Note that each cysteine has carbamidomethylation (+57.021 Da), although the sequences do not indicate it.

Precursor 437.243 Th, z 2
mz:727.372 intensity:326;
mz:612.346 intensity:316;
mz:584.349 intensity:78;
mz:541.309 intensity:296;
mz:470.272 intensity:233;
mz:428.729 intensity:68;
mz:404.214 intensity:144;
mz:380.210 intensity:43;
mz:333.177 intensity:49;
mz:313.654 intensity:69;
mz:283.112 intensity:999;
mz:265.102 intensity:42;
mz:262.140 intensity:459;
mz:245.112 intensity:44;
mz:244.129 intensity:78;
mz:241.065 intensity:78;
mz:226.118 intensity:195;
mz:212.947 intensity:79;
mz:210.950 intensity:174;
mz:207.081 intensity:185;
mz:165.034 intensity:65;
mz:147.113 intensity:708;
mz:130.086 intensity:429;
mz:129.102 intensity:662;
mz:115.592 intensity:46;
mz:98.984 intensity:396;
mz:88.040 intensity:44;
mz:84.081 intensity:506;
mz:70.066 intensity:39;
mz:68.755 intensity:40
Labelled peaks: 147.113 y1; 262.140 y2; 333.177 y3; 404.214 y4; 470.272 b4; 541.309 b5; 612.346 b6; 727.372 b7; 129.102 y1-H2O; 130.086 y1-NH3; 244.129 y2-H2O; 245.112 y2-NH3; 584.349 a6; 428.729 parent-NH3++; 84.081 immonium K-NH3; 88.040 immonium D
Rank 1: RAIEAADK
ID confidence: 99%
Molecular formula: C36H64N12O13
Taxon: Pseudomonas aeruginosa
Stretches of unproven order: R1-E4

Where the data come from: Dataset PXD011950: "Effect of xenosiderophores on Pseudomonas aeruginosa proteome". organism=Pseudomonas aeruginosa PAO1. Protease: trypsin. Acquired on Q Exactive.